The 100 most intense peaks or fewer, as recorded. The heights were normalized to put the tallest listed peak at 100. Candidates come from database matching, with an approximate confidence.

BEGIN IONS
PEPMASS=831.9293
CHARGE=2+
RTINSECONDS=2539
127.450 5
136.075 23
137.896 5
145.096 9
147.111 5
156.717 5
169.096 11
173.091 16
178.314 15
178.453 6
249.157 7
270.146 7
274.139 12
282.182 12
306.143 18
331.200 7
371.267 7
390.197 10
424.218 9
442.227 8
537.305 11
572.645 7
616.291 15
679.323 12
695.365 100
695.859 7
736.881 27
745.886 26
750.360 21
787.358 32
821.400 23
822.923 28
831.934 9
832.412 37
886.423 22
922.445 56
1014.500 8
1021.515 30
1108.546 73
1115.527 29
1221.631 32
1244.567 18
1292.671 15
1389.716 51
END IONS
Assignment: TATPALSVTAASSSSPSK (confidence 0.99)
Elemental formula: C69H119N19O28
Calculated monoisotopic mass: 1661.8472 Da
Precursor mass error: -1.9 ppm
Order taken from the database: T1-A2, P16-S17
Peak identities: 695.365 -> y_15 2+; 1108.546 -> y_12; 922.445 -> y_10; 1389.716 -> y_15; 1221.631 -> y_13; 1021.515 -> y_11; 822.923 -> precursor-H2O 2+; 736.881 -> y_16-H2O 2+; 745.886 -> y_16 2+; 821.400 -> y_9; 750.360 -> y_8; 173.091 -> b_2; 1292.671 -> y_14; 274.139 -> b_3; 282.182 -> int. PAL; 679.323 -> y_7; 169.096 -> int. PA; 537.305 -> b_6-H2O; 424.218 -> b_5-H2O; 831.934 -> precursor 2+; 145.096 -> a_2; 442.227 -> b_5; 331.200 -> y_3; 270.146 -> int. ATP; 147.111 -> y_1

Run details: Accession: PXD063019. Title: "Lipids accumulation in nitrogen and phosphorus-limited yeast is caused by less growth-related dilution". The study covers Yarrowia lipolytica and Rhodotorula toruloides. Experimental condition: strain: IFO0880; material: cells; method: label-free data-dependent acquisition, Orbitrap Fusion Lumos. Protease for the digest: trypsin. For these spectra the fragmentation method was HCD.